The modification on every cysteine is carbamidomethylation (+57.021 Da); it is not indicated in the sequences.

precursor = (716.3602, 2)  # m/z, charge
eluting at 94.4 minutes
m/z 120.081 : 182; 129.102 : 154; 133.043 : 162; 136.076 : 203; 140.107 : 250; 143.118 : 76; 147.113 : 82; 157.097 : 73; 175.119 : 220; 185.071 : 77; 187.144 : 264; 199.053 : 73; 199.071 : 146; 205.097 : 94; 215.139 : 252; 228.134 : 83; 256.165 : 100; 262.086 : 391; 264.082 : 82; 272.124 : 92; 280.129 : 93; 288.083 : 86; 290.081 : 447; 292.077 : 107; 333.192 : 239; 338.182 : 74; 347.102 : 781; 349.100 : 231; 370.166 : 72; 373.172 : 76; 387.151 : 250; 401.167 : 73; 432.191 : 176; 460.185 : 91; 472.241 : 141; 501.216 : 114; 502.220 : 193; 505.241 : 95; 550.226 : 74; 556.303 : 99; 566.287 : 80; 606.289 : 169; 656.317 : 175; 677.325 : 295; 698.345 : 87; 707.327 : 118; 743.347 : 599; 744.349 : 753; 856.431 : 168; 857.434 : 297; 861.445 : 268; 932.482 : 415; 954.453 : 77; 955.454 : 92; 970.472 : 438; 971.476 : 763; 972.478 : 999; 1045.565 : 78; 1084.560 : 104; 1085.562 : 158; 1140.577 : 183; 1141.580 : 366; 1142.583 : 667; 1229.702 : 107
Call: VGDDIAK(+56.03)ATGDWK, fairly high, 90%
Modified residues: propionylation on K7
Chemical formula: C63H98N16O22
Theoretical neutral mass: 1430.7042 Da
Error: +1.2 ppm
Explained intensity: 22%
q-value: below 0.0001
Source protein: Large ribosomal subunit protein uL11 (RPL12, P30050)
Residues the ladder does not order: V1-G2, G10-D11
Assigned peaks: y1 147.113, y2 333.192, y4 505.241, y5 606.289, y6 677.325, y7 861.445, y8 932.482, y9 1045.565, b2 157.097, b3 272.124, b4 387.151, y10-H2O 1142.583, a2 129.102, internal GDD 288.083, internal GDDI 401.167, internal TGDW 460.185

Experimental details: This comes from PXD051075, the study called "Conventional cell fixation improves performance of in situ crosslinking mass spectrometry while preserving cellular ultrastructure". The study's record names Escherichia coli and Homo sapiens. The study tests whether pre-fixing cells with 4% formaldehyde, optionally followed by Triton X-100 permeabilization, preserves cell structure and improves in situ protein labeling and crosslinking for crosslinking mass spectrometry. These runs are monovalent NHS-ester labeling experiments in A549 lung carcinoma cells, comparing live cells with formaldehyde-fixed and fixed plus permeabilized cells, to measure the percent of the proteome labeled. Conditions of this sample: strain: A549; material: cells; treatment: 4% formaldehyde fixation; dose: 1 mM labeling reagent; time: 30 min labeling; medium: Ham's F-12K with 10% FBS. Protease for the digest: trypsin. Run on Orbitrap Eclipse, fragmented with HCD.